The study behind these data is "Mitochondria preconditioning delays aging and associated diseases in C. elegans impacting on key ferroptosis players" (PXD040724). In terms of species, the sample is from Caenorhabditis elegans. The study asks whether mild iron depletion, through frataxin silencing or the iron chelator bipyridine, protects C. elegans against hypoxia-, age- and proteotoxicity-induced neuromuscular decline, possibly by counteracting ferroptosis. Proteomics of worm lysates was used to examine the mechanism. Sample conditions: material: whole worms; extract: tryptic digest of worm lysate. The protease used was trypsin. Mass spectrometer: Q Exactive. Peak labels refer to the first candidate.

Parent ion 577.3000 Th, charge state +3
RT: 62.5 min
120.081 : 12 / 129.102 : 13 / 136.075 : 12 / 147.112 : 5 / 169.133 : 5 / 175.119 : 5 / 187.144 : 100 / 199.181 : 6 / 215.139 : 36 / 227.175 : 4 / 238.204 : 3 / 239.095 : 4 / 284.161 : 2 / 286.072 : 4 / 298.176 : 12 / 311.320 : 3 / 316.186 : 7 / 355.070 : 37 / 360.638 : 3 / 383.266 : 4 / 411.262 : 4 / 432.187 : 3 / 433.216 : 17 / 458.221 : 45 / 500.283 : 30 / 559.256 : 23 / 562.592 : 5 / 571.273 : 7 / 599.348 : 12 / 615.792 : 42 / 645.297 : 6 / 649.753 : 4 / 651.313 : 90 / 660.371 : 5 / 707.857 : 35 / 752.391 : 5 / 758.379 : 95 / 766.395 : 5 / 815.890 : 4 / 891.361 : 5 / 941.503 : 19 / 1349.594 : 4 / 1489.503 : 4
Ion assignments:
175.119 y1
433.216 y4
645.297 y6
458.221 y9^2
559.256 y11^2
615.792 y12^2
651.313 y13^2
707.857 y14^2
758.379 y15^2
215.139 b2
316.186 b3
298.176 b3-H2O
411.262 b4-H2O
187.144 a2
Possible peptides:
#1 TLTIALSDGGRPDNSGR (99%)
Formula: C70H120N24O27; Precursor error: +1.6 ppm; Intensity explained: 69%; Species: Caenorhabditis elegans; Neutral mass: 1728.878 Da; Order taken from the database: T1-L2, S7-D8, G9-R11, P12-D13, N14-G16